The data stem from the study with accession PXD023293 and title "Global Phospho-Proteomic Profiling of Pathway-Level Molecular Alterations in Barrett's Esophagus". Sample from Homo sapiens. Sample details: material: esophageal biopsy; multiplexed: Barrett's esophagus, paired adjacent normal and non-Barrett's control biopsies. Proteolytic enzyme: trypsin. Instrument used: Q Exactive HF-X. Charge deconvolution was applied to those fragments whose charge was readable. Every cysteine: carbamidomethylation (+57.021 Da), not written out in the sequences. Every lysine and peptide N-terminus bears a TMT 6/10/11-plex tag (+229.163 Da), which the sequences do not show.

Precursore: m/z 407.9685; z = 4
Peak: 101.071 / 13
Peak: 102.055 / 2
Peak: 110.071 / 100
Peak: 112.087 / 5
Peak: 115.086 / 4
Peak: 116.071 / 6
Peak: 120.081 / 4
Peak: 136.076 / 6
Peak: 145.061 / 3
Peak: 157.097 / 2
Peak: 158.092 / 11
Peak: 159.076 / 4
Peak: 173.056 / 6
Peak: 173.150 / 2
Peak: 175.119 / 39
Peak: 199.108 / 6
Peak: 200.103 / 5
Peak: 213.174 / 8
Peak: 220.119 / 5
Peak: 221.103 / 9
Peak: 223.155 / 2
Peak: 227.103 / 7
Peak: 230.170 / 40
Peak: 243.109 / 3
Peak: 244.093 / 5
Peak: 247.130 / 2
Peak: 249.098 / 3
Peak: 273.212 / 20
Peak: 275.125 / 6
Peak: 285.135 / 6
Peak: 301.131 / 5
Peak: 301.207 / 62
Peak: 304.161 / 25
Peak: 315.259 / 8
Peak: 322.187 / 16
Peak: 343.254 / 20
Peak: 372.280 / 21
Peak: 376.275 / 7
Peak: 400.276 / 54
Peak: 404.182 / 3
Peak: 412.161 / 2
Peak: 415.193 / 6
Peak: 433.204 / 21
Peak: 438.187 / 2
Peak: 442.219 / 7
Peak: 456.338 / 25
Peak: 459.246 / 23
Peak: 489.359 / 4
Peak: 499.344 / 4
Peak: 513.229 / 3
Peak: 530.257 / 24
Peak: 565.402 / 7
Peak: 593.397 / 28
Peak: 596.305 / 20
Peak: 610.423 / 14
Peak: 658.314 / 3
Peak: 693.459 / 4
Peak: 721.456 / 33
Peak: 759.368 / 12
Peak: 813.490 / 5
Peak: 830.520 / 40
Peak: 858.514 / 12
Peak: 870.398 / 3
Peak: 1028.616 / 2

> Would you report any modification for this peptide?
No.

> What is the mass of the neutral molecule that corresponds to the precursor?
The m/z less the proton mass (1.00728), all multiplied by 4, is 1627.845 Da.

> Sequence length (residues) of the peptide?
12 residues long.

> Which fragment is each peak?
175.119 y1 +R
322.187 y2 +F
459.246 y3 +H
596.305 y4 +H
759.368 y5 +Y
301.207 b1 +A
400.276 b2 +V
499.344 b3 +V
158.092 y1-17
442.219 y3-17
870.398 y6-17
273.212 a1
372.280 a2
145.061 internal GD-28
157.097 internal VG
173.056 internal GD
200.103 internal AQ
244.093 internal GDA
247.130 internal HH-28
275.125 internal HH
285.135 internal HF
301.131 internal YH
438.187 internal YHH
101.071 Imm-Q
110.071 Imm-H
112.087 Imm-R-17
120.081 Imm-F
136.076 Imm-Y
230.170 whole tag

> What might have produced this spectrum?
1. AVVGDAQYHHFR | confident, 99%

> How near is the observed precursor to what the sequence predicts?
Calculation gives m/z 407.9678, hence an error of +1.6 ppm.

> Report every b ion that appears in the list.
b1, b2 and b3.